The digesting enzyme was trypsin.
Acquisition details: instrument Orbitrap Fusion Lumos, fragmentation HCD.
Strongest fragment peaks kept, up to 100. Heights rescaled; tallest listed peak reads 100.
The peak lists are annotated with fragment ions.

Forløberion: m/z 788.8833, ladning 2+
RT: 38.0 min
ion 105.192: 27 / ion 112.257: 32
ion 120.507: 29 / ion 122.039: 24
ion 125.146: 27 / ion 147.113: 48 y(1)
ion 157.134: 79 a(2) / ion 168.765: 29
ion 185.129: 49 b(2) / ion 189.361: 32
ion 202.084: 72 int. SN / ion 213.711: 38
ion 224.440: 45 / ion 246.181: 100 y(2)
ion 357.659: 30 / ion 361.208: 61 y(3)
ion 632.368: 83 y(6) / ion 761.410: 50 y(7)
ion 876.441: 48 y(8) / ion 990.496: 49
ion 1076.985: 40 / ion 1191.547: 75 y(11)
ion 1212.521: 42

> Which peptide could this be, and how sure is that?
LASNSNNDEGTLDVK (0.99)

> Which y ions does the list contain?
y1, y2, y3, y6, y7, y8 and y11.